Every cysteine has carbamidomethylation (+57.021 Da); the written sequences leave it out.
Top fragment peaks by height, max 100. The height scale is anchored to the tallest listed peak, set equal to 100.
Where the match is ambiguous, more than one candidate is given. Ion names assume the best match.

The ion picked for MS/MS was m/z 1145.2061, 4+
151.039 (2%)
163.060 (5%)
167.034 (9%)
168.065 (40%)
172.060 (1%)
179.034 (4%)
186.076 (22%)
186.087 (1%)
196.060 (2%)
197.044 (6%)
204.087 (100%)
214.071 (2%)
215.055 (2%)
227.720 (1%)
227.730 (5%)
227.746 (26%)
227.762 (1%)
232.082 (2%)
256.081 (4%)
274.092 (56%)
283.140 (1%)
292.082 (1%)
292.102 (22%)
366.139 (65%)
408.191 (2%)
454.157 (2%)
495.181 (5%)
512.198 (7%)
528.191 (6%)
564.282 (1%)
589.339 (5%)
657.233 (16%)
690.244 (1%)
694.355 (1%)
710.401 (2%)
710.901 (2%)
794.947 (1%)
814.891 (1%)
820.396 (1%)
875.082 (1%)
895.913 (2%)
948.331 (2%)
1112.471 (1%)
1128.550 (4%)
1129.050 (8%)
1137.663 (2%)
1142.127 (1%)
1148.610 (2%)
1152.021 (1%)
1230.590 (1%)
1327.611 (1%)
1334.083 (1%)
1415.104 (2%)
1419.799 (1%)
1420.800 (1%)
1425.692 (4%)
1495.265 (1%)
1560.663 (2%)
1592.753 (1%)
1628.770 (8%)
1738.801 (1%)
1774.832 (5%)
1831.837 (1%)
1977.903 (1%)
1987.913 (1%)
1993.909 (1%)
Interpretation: unidentified
Precursor neutral mass: 4576.795 Da

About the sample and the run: The enzyme used for digestion was trypsin. Ions fragmented via HCD.